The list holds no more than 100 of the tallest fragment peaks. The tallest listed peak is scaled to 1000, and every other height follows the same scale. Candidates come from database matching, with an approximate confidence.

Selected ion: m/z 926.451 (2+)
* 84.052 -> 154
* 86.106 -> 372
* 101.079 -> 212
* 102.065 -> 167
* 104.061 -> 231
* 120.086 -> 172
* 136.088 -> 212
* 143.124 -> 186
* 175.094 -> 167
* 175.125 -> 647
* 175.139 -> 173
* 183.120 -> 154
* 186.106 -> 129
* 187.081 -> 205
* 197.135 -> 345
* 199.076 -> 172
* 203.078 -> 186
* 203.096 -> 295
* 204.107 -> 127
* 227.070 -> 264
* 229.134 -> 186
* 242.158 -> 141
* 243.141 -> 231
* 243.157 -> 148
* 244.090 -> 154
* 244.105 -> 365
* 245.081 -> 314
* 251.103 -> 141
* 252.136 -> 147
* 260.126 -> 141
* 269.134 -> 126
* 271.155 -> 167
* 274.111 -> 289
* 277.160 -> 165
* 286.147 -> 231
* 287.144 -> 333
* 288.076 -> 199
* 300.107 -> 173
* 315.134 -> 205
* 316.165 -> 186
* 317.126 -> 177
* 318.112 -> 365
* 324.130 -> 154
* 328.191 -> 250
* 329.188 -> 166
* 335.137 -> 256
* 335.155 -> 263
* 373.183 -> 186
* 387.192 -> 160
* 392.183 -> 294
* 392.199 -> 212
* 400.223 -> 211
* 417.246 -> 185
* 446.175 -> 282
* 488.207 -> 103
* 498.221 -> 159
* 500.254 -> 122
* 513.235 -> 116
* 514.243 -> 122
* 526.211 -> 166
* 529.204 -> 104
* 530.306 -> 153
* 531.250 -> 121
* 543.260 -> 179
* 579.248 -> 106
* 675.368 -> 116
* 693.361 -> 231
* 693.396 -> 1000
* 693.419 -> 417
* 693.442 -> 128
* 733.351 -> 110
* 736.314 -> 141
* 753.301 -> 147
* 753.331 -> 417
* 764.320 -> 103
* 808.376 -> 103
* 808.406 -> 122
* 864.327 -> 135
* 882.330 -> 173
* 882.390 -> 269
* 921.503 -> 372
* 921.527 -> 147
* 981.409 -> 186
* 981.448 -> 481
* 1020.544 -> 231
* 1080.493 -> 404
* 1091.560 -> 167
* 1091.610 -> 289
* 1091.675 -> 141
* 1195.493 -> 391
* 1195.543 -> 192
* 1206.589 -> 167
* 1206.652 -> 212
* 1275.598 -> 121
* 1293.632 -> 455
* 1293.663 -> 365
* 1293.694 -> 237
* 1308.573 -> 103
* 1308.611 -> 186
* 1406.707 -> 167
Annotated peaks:
  693.396 y5
  921.503 y7
  318.112 b3
  1293.663 y11
  1091.610 y9
  446.175 b4
  286.147 y2-H2O
  1206.652 y10
  400.223 y3-NH3
  417.246 y3
  300.107 b3-H2O
  808.406 y6
Best hit: MADQISDAVLDYIIER
Match confidence: 0.99
Other possibilities: none
Mods: none
Formula: C80H130N20O28S
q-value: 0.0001
Protein match: S-adenosylmethionine synthase (metK, P56460)
Species: Helicobacter pylori
Neutral mass: 1850.887 Da
Order taken from the database: M1-D3, A8-V9, Y12-I13, I14-R16

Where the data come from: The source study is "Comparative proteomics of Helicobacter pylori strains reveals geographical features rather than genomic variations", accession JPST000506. The study profiles the whole proteomes of 7 Helicobacter pylori strains by LC-MS/MS. It searches the data against a non-redundant tryptic peptide database built from 52 sequenced H. pylori genomes, so that strains without a sequenced genome can also be analysed. Strains are clustered by proteome profile and compared with genome-based clustering, and phosphorylation sites are identified. Conditions of this sample: organism: Helicobacter pylori. Enzymatic digestion was performed using trypsin.